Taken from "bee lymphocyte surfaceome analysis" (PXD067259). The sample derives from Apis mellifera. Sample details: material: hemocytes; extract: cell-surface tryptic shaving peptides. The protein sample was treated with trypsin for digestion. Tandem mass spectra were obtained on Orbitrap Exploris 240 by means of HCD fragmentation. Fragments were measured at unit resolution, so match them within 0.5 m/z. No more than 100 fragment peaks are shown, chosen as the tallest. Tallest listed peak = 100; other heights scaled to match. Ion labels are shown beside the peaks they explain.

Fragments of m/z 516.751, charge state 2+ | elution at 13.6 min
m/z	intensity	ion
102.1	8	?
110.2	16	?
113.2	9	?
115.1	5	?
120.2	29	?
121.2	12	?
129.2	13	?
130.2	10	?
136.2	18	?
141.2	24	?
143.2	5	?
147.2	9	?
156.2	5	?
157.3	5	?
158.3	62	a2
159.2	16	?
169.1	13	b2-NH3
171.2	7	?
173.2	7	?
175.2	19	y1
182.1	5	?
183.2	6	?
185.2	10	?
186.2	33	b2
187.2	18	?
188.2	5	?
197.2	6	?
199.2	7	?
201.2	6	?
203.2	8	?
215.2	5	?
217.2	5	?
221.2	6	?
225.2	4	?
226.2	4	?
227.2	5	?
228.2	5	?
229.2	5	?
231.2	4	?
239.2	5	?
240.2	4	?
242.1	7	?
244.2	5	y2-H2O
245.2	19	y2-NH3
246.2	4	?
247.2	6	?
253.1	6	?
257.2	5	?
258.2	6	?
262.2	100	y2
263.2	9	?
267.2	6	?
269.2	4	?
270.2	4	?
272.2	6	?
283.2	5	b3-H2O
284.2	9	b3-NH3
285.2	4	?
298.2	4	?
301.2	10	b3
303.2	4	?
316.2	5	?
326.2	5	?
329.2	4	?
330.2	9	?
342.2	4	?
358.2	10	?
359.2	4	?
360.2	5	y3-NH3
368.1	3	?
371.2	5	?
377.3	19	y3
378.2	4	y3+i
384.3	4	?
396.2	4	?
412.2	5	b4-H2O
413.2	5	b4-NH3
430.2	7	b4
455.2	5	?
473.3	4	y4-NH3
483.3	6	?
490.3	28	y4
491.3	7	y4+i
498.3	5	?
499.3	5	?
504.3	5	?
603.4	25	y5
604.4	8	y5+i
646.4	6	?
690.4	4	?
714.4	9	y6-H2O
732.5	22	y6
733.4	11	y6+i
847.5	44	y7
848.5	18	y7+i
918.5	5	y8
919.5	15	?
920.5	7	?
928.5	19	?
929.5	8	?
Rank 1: NADELLDSR, 99%
Modifications: none; Calculated mass: 1031.4884 Da; Matched intensity: 48%; Cleavages seen: 8 of 8; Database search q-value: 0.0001; Protein match: Laminin subunit beta-2 (LOC726736, A0A7M7H5U2); Organism: Apis mellifera